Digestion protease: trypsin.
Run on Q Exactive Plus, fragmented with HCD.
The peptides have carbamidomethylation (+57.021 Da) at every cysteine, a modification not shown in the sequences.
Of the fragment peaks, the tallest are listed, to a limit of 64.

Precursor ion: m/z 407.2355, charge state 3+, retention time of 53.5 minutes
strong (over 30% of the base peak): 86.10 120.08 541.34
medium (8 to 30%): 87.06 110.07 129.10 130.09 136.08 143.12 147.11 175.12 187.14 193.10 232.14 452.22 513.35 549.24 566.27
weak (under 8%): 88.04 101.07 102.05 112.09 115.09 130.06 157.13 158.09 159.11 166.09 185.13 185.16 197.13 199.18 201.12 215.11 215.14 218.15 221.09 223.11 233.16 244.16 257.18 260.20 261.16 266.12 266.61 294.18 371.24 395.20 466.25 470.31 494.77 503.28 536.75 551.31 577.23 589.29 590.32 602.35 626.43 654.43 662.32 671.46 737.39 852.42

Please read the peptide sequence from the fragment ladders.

Precursor m/z = 407.2355, charge = 3+, neutral mass = 1218.685 Da.

y series | from C-terminus | start H2O + H+ (19.018):
y1 175.12: +156.10 = R
y2 232.14: +57.02 = G
y3 395.20: +163.06 = Y
y4 452.22: +57.02 = G
y5 566.27: +114.05 = N
Last y ion to MH+: 653.42 = a stretch of undetermined residues

b series (read from the N-terminus; start 1.007, a proton):
b2 215.14: +214.13 = a gap (could be L/I + T, in either order)
b3 371.24: +156.10 = R
b4 470.31: +99.07 = V
b5 541.34: +71.03 = A
b6 654.43: +113.09 = L/I

What the steps support is <214.13>RVALNGYGR; they leave the rest open. L is written for L/I.

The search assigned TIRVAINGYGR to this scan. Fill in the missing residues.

TI weighs 214.132, for the gap of 214.13.
The whole peptide comes to 1218.683 Da, against 1218.685 measured.

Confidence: confident, 99%
Interpreted peaks: 86.10: immonium L/I, 87.06: immonium N, 112.09: immonium R-NH3, 136.08: immonium Y, 157.13: int. AI-CO, 158.09: y1-NH3, 175.12: y1, 185.13: int. AI, 187.14: a2, 193.10: int. GY-CO, 197.13: b2-H2O, 215.11: y2-NH3, 215.14: b2, 221.09: int. GY, 232.14: y2, 371.24: b3, 395.20: y3, 452.22: y4, 470.31: b4, 494.77: y9-NH3^2, 503.28: y9^2, 513.35: a5, 541.34: b5, 549.24: y5-NH3, 551.31: y10-NH3^2, 566.27: y5, 626.43: a6, 654.43: b6, 662.32: y6-NH3